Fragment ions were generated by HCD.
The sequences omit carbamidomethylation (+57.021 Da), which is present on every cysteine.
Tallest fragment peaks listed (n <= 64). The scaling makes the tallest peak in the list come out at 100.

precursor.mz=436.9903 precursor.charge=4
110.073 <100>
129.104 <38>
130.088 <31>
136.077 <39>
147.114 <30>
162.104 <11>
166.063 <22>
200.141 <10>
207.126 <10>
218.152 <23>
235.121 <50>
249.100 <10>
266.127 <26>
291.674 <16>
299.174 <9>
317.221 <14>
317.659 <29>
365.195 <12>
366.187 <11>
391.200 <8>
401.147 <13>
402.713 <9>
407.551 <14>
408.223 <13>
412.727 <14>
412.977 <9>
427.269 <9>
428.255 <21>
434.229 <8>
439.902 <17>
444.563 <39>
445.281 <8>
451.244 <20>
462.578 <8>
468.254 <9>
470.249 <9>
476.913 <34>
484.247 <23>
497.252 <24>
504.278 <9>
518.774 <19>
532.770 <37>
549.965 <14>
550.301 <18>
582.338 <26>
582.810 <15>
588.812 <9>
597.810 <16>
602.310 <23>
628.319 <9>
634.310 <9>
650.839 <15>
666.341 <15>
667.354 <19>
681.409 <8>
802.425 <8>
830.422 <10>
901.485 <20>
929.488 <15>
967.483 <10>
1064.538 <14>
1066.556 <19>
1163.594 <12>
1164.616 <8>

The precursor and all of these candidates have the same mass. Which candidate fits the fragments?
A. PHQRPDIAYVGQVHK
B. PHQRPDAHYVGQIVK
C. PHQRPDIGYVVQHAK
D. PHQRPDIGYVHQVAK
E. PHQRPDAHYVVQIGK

The answer is D, PHQRPDIGYVHQVAK. Totals of matched b and y ions: 7 for A, 5 for B, 14 for C, 19 for D and 10 for E.

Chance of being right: 0.95
Ions assigned: 110.073 is H immonium | 129.104 is y1-H2O | 130.088 is y1-NH3 | 136.077 is Y immonium | 147.114 is y1 | 200.141 is y2-H2O | 207.126 is a2 | 218.152 is y2 | 235.121 is b2 | 266.127 is int. HQ | 291.674 is y5++ | 299.174 is int. QVA | 317.221 is y3 | 365.195 is int. VHQ | 366.187 is b6++ | 412.727 is y14++++ | 412.977 is y14++++ isotope | 427.269 is y4-H2O | 428.255 is y4-NH3 | 434.229 is b11+++ | 445.281 is y4 | 451.244 is b8++ | 476.913 is b12+++ | 497.252 is int. QRPD | 504.278 is y13+++ | 532.770 is b9++ | 549.965 is y14+++ | 550.301 is y14+++ isotope | 582.338 is y5 | 650.839 is b11++ | 681.409 is y6 | 901.485 is y8 | 1064.538 is b9 | 1163.594 is b10